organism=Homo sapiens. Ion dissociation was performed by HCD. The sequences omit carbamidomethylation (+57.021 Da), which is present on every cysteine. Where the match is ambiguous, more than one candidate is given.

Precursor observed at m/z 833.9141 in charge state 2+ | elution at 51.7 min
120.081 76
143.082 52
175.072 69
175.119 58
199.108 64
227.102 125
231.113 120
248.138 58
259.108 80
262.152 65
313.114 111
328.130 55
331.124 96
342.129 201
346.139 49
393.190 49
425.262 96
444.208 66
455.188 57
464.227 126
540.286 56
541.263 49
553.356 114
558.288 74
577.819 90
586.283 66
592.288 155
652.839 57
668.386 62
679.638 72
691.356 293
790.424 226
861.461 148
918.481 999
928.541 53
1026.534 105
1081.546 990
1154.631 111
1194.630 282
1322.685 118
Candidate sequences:
1. AWSQLYGAVVQAMSR 90%
PTMs: none; Elemental formula: C74H115N21O21S; Calculated monoisotopic mass: 1665.8297 Da; Precursor error: -9.6 ppm; From protein: Neuroglobin (NGB, Q9NPG2); Stretches of unproven order: A1-S3
Identified fragments:
- 175.12: y1
- 262.15: y2
- 393.19: y3
- 464.23: y4
- 592.29: y5
- 652.84: y12-H2O++
- 691.36: y6
- 790.42: y7
- 861.46: y8
- 918.48: y9
- 1081.55: y10
- 1194.63: y11
- 1322.69: y12